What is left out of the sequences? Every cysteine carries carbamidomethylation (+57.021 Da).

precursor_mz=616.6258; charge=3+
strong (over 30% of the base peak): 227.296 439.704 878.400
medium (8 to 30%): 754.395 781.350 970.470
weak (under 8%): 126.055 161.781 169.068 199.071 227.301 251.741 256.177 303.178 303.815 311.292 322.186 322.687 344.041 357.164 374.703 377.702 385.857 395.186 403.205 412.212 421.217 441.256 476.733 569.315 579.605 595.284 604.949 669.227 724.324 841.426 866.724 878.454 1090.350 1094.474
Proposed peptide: VRQGQGQSEPGEYEQR (99%)
Theoretical neutral mass: 1846.8558 Da
Intensity explained: 56%
Bonds covered: 10 of 15
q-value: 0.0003
Protein match: Cell surface glycoprotein MUC18 (MCAM, P43121)
Measured neutral mass: 1846.856 Da
Matched peaks: 303.18 -> y2 +QR, 595.28 -> y4 +YE, 724.32 -> y5 +E, 781.35 -> y6 +G, 878.40 -> y7 +P, 439.70 -> y7 2+, 1094.47 -> y9 +SE, 256.18 -> b2 +VR, 441.26 -> b4 +QG, 569.32 -> b5 +Q, 754.40 -> b7 +GQ, 377.70 -> b7 2+, 841.43 -> b8 +S, 421.22 -> b8 2+, 970.47 -> b9 +E, 412.21 -> b8-H2O 2+, 476.73 -> b9-H2O 2+

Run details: The sample was taken from Homo sapiens. enzyme=trypsin. Acquisition: HCD on Orbitrap Exploris 480.